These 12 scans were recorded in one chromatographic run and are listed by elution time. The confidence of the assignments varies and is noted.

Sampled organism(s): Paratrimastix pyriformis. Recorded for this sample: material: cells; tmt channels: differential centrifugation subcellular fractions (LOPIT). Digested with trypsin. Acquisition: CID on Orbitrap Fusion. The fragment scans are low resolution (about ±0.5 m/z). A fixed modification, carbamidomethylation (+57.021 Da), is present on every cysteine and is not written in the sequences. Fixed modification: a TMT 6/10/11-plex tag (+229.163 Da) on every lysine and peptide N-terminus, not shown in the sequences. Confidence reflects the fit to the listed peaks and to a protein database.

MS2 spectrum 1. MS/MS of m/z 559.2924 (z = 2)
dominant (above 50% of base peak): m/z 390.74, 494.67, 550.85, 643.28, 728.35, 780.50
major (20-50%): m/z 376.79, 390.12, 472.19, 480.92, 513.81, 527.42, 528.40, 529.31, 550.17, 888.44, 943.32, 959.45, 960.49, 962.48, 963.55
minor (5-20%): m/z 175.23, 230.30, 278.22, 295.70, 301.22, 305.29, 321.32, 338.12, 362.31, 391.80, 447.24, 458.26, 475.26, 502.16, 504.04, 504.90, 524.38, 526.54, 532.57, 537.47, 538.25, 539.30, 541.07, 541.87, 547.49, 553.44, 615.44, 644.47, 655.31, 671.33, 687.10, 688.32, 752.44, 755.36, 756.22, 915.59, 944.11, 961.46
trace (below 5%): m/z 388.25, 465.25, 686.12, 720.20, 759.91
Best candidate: CGPVHYR [possible]
Fragment assignments:
y2: 338.12
a1: 362.31
b1: 390.12
b5++: 390.74
b2: 447.24
y3-NH3: 458.26
b6++: 472.19
y3: 475.26
prec-H2O++: 550.17
b4: 643.28
b4 13C: 644.47
y5: 671.33
y6: 728.35
b5: 780.50
b6: 943.32

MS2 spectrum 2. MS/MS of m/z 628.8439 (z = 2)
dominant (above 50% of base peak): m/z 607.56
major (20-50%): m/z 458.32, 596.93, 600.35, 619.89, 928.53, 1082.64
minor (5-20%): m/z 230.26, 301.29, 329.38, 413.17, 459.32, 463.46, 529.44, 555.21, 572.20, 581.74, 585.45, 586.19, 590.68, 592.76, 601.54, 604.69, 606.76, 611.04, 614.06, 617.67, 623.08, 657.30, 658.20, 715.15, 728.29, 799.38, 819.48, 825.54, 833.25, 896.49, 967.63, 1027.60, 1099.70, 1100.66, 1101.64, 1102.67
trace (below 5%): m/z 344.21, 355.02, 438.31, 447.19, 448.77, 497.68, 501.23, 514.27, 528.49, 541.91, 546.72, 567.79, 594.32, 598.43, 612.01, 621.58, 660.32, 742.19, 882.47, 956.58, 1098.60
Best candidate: VEAAPQAADR [confident]
Modifications: only the fixed ones; Error: +0.7 ppm; Cleavages seen: 8 of 9; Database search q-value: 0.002
Fragment assignments:
a1: 301.29
b1 or y6++: 329.38
y3-NH3: 344.21
b2: 458.32
b2 13C: 459.32
a3: 501.23
b3: 529.44
b4: 600.35
b4 13C: 601.54
prec-H2O++: 619.89
y6: 657.30
y6 13C: 658.20
y7: 728.29
y8: 799.38
b6: 825.54
b7: 896.49
y9: 928.53
b8: 967.63
b9: 1082.64

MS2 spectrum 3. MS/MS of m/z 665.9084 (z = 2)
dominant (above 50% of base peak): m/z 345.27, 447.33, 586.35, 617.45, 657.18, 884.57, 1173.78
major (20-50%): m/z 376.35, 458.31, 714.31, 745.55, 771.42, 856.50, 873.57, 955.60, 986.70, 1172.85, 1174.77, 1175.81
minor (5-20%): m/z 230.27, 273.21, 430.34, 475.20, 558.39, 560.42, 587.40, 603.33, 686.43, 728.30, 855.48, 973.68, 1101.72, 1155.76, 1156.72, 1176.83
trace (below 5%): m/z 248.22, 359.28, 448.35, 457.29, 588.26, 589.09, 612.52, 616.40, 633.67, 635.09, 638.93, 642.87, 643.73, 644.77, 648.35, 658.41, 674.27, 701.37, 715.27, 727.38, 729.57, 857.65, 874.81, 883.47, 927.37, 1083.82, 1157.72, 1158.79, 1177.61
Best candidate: DLQQGIAK [confident]
Modifications: only the fixed ones; Error: +0.0 ppm; Cleavages seen: 7 of 7; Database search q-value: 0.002
Fragment assignments:
b1: 345.27
y1-NH3: 359.28
y1: 376.35
a2 or y2-NH3: 430.34
y2: 447.33
y2 13C: 448.35
b2: 458.31
a3: 558.39
y3: 560.42
b3: 586.35
b3 13C: 587.40
y4: 617.45
prec-H2O++: 657.18
a4: 686.43
b4: 714.31
b4 13C: 715.27
y5: 745.55
b5: 771.42
y6-NH3 or a6: 856.50
y6: 873.57
b6: 884.57
b7: 955.60
y7: 986.70

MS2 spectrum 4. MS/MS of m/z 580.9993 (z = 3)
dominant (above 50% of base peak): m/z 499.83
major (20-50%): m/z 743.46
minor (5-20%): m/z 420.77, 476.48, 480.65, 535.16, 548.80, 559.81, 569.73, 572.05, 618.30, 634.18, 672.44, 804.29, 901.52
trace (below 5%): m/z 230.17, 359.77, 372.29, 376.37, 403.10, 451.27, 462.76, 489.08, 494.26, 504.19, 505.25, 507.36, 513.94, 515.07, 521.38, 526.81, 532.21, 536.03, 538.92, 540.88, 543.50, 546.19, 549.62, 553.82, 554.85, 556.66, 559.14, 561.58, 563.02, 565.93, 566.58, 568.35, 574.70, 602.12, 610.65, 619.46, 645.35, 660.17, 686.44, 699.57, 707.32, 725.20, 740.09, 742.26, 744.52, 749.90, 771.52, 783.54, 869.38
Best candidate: EALEAPPPPAGPLPR [probable]
Modifications: only the fixed ones; Error: -0.7 ppm; Cleavages seen: 4 of 14; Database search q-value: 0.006
Fragment assignments:
b6++: 420.77
y10++: 499.83
y11++: 535.16
b3: 543.50
b4: 672.44
b5: 743.46
b5 13C: 744.52
y9: 901.52

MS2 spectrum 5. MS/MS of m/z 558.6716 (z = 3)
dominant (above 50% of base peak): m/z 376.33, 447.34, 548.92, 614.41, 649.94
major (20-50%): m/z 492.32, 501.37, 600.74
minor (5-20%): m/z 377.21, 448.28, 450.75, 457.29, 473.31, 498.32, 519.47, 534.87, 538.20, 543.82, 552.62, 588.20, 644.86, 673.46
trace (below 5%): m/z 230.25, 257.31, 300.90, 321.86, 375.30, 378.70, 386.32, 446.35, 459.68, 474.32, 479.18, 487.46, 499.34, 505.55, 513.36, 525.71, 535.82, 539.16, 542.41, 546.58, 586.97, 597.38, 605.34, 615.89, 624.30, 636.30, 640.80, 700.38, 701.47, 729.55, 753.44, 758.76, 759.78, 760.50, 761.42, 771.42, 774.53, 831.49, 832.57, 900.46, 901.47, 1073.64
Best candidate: THGVFETLLAK [probable]
Modifications: only the fixed ones; Error: +0.7 ppm; Cleavages seen: 6 of 10; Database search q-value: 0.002
Fragment assignments:
y1: 376.33
y1 13C: 377.21
b5++: 386.32
y2: 447.34
y2 13C: 448.28
b6++: 450.75
b7-H2O++: 492.32
b7++: 501.37
y3-H2O: 542.41
b8-H2O++: 548.92
prec-H2O+++: 552.62
b9++: 614.41
b4: 624.30
b10++: 649.94
y4: 673.46
b5: 771.42
y5: 774.53
b6: 900.46
b6 13C: 901.47

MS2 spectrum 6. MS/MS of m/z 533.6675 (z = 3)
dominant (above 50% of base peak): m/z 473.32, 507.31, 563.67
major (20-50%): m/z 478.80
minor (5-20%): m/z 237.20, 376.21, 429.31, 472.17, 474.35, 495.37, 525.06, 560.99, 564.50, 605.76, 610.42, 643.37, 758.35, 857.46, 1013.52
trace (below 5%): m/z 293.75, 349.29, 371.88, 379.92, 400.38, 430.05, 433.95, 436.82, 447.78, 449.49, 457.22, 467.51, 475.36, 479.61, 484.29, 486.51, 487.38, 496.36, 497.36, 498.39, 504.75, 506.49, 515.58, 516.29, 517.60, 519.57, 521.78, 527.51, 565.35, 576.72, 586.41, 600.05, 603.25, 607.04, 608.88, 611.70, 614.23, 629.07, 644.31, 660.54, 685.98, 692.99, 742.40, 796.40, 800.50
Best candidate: EASLAGVVGLPK [confident]
Modifications: only the fixed ones; Error: -0.1 ppm; Cleavages seen: 6 of 11; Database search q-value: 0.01
Fragment assignments:
y2++: 237.20
y3++: 293.75
y1: 376.21
b7++: 429.31
y2: 473.32
y2 13C: 474.35
b8++: 478.80
b9++: 507.31
b10++: 563.67
y3: 586.41
y4: 643.37
y4 13C: 644.31
y5: 742.40
b6: 758.35
b7: 857.46
b9: 1013.52

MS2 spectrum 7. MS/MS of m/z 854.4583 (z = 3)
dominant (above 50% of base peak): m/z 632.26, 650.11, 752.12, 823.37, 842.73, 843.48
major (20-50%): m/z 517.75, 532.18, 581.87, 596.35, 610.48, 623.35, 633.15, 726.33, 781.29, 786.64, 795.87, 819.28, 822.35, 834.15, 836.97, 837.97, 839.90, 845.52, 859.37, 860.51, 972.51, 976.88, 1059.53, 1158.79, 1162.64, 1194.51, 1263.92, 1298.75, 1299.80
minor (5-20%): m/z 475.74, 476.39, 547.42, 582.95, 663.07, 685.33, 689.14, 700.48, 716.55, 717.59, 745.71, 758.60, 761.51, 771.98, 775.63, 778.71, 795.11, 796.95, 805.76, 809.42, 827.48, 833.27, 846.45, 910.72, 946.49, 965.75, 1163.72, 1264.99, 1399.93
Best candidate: HPDLEEIVTPAASLPNCLTVR [probable]
Modifications: only the fixed ones; Error: +0.3 ppm; Cleavages seen: 8 of 20; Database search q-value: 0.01
Fragment assignments:
b6++: 475.74
b8++: 581.87
b9++: 632.26
y12++: 650.11
y13++: 700.48
b11++: 716.55
b12++: 752.12
b13-H2O++: 786.64
b13++: 795.87
y7: 859.37
y8: 972.51
y9: 1059.53
b8: 1162.64
b8 13C: 1163.72
b20++: 1194.51
b9: 1263.92
b9 13C: 1264.99
y12: 1298.75
y13: 1399.93

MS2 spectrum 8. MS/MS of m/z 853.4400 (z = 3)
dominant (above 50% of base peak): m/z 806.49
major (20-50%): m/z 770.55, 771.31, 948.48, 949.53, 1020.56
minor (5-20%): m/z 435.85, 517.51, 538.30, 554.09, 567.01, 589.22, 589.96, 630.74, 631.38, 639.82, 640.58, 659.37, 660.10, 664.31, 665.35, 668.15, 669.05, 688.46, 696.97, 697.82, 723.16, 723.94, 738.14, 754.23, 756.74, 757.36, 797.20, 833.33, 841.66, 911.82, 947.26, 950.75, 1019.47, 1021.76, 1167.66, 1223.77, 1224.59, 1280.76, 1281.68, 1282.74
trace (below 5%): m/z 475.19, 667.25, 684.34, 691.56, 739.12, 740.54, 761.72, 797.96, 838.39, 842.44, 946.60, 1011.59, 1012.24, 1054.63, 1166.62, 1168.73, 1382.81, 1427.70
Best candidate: LHALPTEDATGGFAPLAEFTDR [confident]
Modifications: only the fixed ones; Error: -1.3 ppm; Cleavages seen: 9 of 21; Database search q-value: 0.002
Fragment assignments:
y4: 538.30
b8++: 554.09
b9++: 589.22
b10++: 639.82
b11-H2O++: 659.37
b4: 664.31
y5: 667.25
y13++: 691.56
b12++: 696.97
b13++: 770.55
b14-H2O++: 797.20
y7-H2O: 833.33
b17++: 946.60
y8: 948.48
y9: 1019.47
y10: 1166.62
y12: 1280.76

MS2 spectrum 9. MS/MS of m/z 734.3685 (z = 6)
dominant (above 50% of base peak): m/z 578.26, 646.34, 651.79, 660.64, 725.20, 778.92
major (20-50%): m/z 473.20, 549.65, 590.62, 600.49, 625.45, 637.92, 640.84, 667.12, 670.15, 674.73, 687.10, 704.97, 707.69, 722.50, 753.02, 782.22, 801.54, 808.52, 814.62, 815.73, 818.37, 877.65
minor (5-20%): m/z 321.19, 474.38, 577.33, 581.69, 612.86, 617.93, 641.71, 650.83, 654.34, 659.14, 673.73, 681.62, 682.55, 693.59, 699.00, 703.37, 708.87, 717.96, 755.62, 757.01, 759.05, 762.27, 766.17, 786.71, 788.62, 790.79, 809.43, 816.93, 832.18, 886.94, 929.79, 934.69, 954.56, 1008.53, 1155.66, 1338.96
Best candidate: FWDFELISAPPAAQPSDDQPEGQPDAAPAPADGAAPAPK [possible]
Fragment assignments:
y4++: 321.19
y2: 473.20
y2 13C: 474.38
y12++: 646.34
b5: 954.56
y9-H2O: 1008.53

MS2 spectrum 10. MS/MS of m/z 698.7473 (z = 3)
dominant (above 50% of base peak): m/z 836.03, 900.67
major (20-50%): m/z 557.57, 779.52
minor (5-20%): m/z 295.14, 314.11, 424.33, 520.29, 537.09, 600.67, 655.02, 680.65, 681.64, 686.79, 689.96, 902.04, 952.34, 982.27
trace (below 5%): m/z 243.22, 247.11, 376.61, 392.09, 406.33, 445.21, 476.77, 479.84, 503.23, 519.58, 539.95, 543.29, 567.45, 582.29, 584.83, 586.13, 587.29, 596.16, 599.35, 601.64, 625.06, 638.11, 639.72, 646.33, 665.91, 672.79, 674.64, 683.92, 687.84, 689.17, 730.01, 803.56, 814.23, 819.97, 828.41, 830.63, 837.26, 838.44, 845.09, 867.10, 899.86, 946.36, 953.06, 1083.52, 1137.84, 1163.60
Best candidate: not identified

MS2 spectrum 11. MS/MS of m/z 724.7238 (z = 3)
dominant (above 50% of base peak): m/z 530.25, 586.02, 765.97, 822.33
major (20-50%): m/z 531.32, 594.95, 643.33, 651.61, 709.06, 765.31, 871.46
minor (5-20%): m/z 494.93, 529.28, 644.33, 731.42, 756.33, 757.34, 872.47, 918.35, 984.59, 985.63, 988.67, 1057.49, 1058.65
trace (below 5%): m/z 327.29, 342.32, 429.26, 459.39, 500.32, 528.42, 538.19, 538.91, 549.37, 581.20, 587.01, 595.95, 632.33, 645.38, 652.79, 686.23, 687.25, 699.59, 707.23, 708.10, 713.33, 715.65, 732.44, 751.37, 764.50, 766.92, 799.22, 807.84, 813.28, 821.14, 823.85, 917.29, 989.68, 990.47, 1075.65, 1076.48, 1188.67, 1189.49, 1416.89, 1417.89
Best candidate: unidentified

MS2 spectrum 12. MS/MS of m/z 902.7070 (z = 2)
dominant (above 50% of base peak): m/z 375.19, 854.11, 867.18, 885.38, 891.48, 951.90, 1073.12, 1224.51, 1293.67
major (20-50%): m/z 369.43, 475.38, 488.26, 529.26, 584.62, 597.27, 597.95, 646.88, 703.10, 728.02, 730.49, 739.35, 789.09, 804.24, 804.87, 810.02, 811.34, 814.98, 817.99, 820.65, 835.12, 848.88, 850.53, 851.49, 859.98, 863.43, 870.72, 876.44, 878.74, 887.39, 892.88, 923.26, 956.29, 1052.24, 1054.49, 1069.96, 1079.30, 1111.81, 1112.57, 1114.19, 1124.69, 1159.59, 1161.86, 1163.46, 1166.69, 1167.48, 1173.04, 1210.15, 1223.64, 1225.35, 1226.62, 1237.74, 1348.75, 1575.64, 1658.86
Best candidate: not identified